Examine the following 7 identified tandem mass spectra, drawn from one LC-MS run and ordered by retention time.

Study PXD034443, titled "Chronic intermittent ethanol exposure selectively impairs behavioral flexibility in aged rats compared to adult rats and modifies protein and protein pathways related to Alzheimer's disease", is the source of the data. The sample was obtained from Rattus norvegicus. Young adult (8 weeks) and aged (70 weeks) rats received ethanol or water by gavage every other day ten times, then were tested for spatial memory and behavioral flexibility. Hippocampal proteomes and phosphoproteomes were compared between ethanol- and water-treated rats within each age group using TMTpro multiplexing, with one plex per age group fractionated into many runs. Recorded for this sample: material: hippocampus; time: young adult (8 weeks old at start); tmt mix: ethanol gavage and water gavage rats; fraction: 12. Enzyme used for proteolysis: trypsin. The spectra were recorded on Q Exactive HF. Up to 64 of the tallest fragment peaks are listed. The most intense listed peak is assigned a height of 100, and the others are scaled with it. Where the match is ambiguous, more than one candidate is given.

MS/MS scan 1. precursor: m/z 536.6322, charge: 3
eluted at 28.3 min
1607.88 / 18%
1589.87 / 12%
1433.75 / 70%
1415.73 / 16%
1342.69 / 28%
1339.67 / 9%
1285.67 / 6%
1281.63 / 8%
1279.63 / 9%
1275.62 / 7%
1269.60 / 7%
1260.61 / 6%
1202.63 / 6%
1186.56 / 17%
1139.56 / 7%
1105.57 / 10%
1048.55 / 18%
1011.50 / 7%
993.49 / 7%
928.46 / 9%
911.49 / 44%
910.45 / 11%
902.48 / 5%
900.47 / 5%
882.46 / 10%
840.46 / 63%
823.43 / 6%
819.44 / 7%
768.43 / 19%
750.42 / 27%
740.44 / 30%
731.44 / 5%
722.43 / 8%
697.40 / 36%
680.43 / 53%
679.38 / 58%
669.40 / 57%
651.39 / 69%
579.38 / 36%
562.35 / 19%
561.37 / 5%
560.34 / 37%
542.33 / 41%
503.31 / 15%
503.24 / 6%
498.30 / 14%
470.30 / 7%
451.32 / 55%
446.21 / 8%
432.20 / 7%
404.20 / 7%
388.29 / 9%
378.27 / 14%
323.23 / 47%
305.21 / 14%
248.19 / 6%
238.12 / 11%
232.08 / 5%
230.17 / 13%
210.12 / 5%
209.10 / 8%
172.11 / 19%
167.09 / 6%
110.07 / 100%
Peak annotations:
mz,ion
451.32,y1
579.38,y2
680.43,y3
840.46,y4
911.49,y5
1048.55,y6
1105.57,y7
1202.63,y8
503.31,b2
560.34,b3
697.40,b4
768.43,b5
928.46,b6
561.37,y2-H2O
562.35,y2-NH3
823.43,y4-NH3
542.33,b3-H2O
679.38,b4-H2O
750.42,b5-H2O
910.45,b6-H2O
1011.50,b7-H2O
1139.56,b8-H2O
378.27,a1
669.40,a4
740.44,a5
900.47,a6
1607.88,precursor
209.10,int. HA
232.08,int. AC[+57.0215]
110.07,imm H
305.21,whole tag
Peptide matches: {"[+304.2071]-TPGHAC[+57.0215]TQK[+304.2071]": 0.99}
Calculated monoisotopic mass: 1606.8747 Da

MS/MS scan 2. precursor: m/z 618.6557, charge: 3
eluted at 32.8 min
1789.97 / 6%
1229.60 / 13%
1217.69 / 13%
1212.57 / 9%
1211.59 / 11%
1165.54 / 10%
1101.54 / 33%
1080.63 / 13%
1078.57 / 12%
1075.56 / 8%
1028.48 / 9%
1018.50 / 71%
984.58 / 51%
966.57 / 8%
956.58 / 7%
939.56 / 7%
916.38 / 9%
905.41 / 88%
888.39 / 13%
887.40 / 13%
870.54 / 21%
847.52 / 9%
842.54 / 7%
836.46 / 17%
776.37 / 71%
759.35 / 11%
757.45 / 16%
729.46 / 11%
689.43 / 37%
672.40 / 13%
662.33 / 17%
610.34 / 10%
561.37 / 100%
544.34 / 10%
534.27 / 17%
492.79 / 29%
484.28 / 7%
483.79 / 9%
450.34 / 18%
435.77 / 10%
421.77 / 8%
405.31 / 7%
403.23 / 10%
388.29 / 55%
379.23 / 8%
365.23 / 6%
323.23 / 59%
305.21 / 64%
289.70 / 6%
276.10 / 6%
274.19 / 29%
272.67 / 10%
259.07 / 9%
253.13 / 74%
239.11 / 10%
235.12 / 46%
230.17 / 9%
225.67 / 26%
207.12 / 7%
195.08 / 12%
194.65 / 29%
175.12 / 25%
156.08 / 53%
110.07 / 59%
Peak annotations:
mz,ion
175.12,y1
274.19,y2
403.23,y3
534.27,y4
662.33,y5
776.37,y6
905.41,y7
1018.50,y8
1165.54,y9
561.37,b2
689.43,b3
836.46,b4
759.35,y6-NH3
887.40,y7-H2O
888.39,y7-NH3
1101.54,y9-CH4SO
1229.60,y10-CH4SO
544.34,b2-NH3
272.67,b2-NH3^2+
672.40,b3-NH3
405.31,a1
305.21,whole tag
Peptide matches: {"K[+304.2071]QQM[+15.9949]LENQMEVR": 0.98}
Calculated monoisotopic mass: 1852.9460 Da
Protein's organism: Rattus norvegicus

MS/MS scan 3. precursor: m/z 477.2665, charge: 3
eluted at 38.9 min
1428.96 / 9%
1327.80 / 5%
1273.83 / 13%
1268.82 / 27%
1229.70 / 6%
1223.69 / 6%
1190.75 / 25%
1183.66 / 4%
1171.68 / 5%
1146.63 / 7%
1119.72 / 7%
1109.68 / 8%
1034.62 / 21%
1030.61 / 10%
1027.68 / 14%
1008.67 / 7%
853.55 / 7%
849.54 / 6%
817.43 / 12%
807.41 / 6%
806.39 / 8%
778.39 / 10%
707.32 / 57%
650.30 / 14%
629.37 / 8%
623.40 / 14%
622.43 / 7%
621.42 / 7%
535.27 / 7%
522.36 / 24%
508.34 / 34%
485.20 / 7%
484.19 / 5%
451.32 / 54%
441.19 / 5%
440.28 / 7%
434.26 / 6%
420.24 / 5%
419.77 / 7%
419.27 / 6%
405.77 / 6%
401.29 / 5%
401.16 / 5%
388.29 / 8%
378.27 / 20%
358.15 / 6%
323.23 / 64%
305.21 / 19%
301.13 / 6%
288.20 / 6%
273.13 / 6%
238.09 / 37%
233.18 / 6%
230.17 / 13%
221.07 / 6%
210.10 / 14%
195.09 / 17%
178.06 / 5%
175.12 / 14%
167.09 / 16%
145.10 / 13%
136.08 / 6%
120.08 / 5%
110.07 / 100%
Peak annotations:
mz,ion
451.32,y1
522.36,y2
623.40,y3
420.24,b1
535.27,b2
650.30,b3
707.32,b4
806.39,b5
778.39,a5
305.21,whole tag
Peptide matches: {"[+304.2071]-DDDGVTAK[+304.2071] selected as M+1": 0.99}
Calculated monoisotopic mass: 1427.7753 Da
Protein's organism: Rattus norvegicus

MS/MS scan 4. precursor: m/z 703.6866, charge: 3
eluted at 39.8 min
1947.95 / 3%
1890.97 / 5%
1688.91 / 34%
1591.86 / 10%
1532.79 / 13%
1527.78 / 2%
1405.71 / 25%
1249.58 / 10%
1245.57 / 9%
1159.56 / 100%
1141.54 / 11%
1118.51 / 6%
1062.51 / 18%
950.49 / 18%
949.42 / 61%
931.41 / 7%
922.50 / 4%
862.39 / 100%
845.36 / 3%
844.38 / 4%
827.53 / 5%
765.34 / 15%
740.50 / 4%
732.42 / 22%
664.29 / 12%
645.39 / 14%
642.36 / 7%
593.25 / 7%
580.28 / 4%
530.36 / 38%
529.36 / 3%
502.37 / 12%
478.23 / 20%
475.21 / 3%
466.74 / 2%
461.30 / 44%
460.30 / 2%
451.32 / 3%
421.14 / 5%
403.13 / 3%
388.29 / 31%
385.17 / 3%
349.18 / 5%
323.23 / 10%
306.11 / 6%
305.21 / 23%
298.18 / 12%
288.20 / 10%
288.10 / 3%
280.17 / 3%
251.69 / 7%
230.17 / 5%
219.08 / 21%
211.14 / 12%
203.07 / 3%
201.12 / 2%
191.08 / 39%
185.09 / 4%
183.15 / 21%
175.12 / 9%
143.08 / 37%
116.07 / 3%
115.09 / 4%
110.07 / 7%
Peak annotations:
mz,ion
175.12,y1
349.18,y3
478.23,y4
593.25,y5
664.29,y6
765.34,y7
862.39,y8
949.42,y9
475.21,y9^2+
1062.51,y10
1159.56,y11
580.28,y11^2+
1591.86,y12
1688.91,y13
1890.97,y15
219.08,b2
306.11,b3
421.14,b4
950.49,b6
844.38,y8-H2O
845.36,y8-NH3
931.41,y9-H2O
1141.54,y11-H2O
288.10,b3-H2O
403.13,b4-H2O
466.74,b6-H2O^2+
191.08,a2
922.50,a6
183.15,int. PL-CO
185.09,int. SP
201.12,int. LS
203.07,int. SD
211.14,int. PL
280.17,int. PLS-H2O
298.18,int. PLS
385.17,int. PTAD
502.37,int. PK[+304.2071]-CO
530.36,int. PK[+304.2071]
645.39,int. DPK[+304.2071]
732.42,int. SDPK[+304.2071]
740.50,int. PK[+304.2071]PL
827.53,int. PK[+304.2071]PLS
305.21,whole tag
Peptide matches: {"SMSDPK[+304.2071]PLSPTADESSR": 0.99}
Calculated monoisotopic mass: 2108.0380 Da
Protein's organism: Rattus norvegicus

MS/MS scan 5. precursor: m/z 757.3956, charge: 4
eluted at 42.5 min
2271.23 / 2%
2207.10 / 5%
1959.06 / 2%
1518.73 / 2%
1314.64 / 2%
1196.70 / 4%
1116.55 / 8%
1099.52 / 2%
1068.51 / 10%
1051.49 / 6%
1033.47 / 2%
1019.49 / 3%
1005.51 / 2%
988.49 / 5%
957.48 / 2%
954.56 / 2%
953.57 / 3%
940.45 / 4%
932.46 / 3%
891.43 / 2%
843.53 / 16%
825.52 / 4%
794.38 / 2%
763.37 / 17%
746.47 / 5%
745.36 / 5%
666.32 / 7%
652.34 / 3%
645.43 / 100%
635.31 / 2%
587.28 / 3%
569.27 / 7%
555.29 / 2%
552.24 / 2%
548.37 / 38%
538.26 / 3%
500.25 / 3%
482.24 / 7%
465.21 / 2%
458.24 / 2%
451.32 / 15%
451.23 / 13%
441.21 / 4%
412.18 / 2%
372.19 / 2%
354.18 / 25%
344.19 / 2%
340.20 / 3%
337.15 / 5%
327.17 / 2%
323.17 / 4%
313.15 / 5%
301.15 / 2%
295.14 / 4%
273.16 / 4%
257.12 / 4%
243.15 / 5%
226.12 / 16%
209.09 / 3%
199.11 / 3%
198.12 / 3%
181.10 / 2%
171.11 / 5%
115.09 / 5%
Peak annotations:
mz,ion
451.32,y1
548.37,y2
645.43,y3
746.47,y4
843.53,y5
1196.70,y8
1959.06,y15
301.15,b4
372.19,b5
500.25,b6
587.28,b7
940.45,b10
1068.51,b11
1518.73,b15
825.52,y5-H2O
953.57,y6-H2O
954.56,y6-NH3
354.18,b5-H2O
482.24,b6-H2O
569.27,b7-H2O
666.32,b8-H2O
794.38,b9-H2O
1051.49,b11-NH3
273.16,a4
344.19,a5
171.11,int. VA
181.10,int. PT-H2O
198.12,int. PQ-CO
199.11,int. PT
226.12,int. PQ
257.12,int. QQ
295.14,int. QSP-H2O
313.15,int. QSP
323.17,int. QPP
327.17,int. QPT
441.21,int. QSPQ
451.23,int. QQPP
538.26,int. PQQPS
635.31,int. PPQQPS
Peptide matches: {"GSGVAQSPQQQPPQQPSQPQQPTPPK[+304.2071]": 0.98}
Calculated monoisotopic mass: 3025.5542 Da
Protein's organism: Rattus norvegicus

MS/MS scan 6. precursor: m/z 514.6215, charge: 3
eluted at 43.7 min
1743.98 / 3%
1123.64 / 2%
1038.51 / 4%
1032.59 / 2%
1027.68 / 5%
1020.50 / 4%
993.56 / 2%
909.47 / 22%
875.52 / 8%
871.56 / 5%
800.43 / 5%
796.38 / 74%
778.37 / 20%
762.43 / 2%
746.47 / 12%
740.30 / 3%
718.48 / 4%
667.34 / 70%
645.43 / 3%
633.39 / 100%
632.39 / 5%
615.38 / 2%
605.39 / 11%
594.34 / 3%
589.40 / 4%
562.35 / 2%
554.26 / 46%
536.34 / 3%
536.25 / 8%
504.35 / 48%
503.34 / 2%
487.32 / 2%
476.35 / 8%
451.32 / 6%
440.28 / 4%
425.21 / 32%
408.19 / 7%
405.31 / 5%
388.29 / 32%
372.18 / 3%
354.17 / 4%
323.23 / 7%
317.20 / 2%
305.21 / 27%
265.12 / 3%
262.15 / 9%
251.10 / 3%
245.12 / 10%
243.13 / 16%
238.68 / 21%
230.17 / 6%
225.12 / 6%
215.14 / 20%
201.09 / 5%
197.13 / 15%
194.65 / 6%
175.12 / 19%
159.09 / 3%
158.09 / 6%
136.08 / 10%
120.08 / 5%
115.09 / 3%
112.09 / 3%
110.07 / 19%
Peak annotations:
mz,ion
175.12,y1
262.15,y2
425.21,y3
554.26,y4
667.34,y5
796.38,y6
909.47,y7
1038.51,y8
504.35,b2
633.39,b3
317.20,b3^2+
746.47,b4
875.52,b5
158.09,y1-NH3
245.12,y2-NH3
408.19,y3-NH3
536.25,y4-H2O
778.37,y6-H2O
1020.50,y8-H2O
487.32,b2-NH3
615.38,b3-H2O
405.31,a1
476.35,a2
605.39,a3
718.48,a4
201.09,int. AE
215.14,int. EI-CO
225.12,int. EI-H2O
243.13,int. EI
251.10,int. YS
354.17,int. EIE-H2O
372.18,int. EIE
112.09,imm R-NH3
136.08,imm Y
305.21,whole tag
Peptide matches: {"K[+304.2071]AEIELEYSR": 0.95}
Calculated monoisotopic mass: 1540.8422 Da
Protein's organism: Rattus norvegicus

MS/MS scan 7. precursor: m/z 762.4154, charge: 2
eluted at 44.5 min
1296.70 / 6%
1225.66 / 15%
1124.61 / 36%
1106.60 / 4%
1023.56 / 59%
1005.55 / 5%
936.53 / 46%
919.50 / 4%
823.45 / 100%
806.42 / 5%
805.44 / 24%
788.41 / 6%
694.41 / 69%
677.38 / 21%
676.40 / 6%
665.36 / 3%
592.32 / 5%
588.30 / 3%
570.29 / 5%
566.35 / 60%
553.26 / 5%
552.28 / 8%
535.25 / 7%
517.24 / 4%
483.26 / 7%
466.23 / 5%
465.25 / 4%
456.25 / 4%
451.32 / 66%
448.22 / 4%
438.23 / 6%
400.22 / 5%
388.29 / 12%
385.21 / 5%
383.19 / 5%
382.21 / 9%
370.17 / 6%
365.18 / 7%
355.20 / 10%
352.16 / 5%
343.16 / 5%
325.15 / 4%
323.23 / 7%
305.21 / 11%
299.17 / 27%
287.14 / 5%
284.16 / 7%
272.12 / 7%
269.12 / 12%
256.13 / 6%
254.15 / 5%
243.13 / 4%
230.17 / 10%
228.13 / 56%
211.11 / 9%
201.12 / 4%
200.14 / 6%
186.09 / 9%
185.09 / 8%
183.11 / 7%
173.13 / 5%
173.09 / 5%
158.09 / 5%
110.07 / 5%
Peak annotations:
mz,ion
451.32,y1
566.35,y2
694.41,y3
823.45,y4
936.53,y5
1023.56,y6
1124.61,y7
1225.66,y8
1296.70,y9
228.13,b2
299.17,b3
400.22,b4
588.30,b6
676.40,y3-H2O
677.38,y3-NH3
805.44,y4-H2O
806.42,y4-NH3
919.50,y5-NH3
1005.55,y6-H2O
1106.60,y7-H2O
211.11,b2-NH3
382.21,b4-H2O
383.19,b4-NH3
483.26,b5-H2O
570.29,b6-H2O
200.14,a2
158.09,int. NA-CO
173.09,int. AT
173.13,int. SL-CO
183.11,int. SL-H2O
186.09,int. NA
201.12,int. SL
243.13,int. LE
269.12,int. NAT-H2O
287.14,int. NAT
305.21,whole tag
Peptide matches: {"LNATTSLEQDK[+304.2071]": 0.99}
Calculated monoisotopic mass: 1522.8163 Da
Protein's organism: Rattus norvegicus